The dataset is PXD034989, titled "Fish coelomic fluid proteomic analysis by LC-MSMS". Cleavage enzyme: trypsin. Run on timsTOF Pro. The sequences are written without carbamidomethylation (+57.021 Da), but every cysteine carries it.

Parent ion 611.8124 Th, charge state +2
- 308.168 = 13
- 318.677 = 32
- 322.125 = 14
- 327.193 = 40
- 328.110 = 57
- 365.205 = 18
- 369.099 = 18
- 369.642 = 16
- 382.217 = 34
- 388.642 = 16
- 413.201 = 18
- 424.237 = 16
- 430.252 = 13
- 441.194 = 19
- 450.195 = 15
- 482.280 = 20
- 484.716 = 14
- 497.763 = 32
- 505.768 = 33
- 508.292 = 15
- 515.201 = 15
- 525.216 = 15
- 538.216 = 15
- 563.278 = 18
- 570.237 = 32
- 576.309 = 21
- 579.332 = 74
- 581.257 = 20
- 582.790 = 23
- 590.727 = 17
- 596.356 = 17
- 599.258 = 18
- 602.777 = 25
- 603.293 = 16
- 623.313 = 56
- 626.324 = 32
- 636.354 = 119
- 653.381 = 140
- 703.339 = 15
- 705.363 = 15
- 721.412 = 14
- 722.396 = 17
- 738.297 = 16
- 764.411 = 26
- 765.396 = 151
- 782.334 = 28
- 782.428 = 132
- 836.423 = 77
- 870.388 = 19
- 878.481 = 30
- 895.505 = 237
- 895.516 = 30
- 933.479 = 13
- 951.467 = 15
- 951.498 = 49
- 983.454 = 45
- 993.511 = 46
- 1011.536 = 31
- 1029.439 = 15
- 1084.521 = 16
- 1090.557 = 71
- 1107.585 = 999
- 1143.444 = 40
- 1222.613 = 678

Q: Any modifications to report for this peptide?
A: No, none.

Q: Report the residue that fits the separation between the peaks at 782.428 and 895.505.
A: For a gap of 113.077, the match is leucine or isoleucine (L/I), with residue mass 113.084.

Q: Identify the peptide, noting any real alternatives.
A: DPDIEGPARPR
Certainty: 99%
Alternatives: none found

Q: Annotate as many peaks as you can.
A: {"y_5": 596.356, "y_6": 653.381, "y_6++": 327.193, "y_7": 782.428, "y_8": 895.505, "y_9++": 505.768, "y_10": 1107.585, "b_3": 328.110, "b_4": 441.194, "b_5": 570.237, "y_4-NH3": 482.280, "y_5-NH3": 579.332, "y_6-NH3": 636.354, "y_6-NH3++": 318.677, "y_7-H2O": 764.411, "y_7-NH3": 765.396, "y_8-NH3": 878.481, "y_9-NH3": 993.511, "y_10-NH3": 1090.557, "a_4": 413.201, "parent-NH3++": 603.293, "parent": 1222.613, "internal GPAR": 382.217}

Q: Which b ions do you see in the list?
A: b3, b4 and b5.

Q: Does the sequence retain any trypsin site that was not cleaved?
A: No missed sites.

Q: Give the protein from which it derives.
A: Complement factor H-like isoform X1 (LOC113064969, A0A6P6M5B8, Carassius auratus), residues 994 to 1004.